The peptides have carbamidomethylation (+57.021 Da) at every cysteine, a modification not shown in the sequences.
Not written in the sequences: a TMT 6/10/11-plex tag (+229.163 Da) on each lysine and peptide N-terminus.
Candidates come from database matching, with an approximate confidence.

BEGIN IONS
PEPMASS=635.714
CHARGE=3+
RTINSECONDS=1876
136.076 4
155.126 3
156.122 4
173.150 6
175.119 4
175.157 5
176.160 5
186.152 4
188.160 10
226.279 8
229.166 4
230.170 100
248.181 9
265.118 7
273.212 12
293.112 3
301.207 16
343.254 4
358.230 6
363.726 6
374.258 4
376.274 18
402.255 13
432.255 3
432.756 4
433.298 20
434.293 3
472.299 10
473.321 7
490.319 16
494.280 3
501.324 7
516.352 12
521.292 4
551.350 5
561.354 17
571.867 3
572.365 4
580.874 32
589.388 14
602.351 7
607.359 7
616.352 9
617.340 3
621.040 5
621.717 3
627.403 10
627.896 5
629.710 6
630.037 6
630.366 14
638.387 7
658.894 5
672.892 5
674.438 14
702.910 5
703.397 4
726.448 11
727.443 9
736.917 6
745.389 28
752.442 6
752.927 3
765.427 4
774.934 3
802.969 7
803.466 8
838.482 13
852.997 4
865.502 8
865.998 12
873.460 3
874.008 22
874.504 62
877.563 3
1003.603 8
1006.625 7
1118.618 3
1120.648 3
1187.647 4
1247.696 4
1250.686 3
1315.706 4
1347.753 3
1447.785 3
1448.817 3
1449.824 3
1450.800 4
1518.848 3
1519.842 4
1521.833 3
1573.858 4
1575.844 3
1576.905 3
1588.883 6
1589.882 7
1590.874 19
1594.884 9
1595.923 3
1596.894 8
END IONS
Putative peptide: ATVEDEKLQGK - secure
Modified residues: only the fixed ones
Chemical formula: C75[13C]12H148N17[15N]3O26
Theoretical neutral mass: 1904.1187 Da
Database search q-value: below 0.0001
Neutral mass: 1904.120 Da
Order taken from the database: none
Peak annotations: 230.170: whole tag, 580.874: y6++, 745.389: b5, 433.298: y2, 376.274: y1, 561.354: y3, 301.207: b1, 674.438: y4, 630.366: b4, 402.255: b2, 273.212: a1, 516.352: y5++, 616.352: b7++, 803.466: y10++ iso1, 501.324: b3, 473.321: a3, 802.969: y10++, 638.387: y7++, 736.917: b9++, 752.442: y9++, 630.037: precursor-NH3+++, 629.710: precursor-H2O+++, 672.892: b8++, 702.910: y8++, 765.427: b10++, 572.365: y6-NH3++, 374.258: a2, 571.867: y6-H2O++

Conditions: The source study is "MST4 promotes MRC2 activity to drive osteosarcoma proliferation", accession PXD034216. Biological source: Homo sapiens. The sample: strain: SaOS-2; material: osteosarcoma cells; tmt mix: MST4 overexpression and empty vector control, three replicates each. The protease used was trypsin. Tandem mass spectra were obtained on Orbitrap Fusion by means of HCD fragmentation.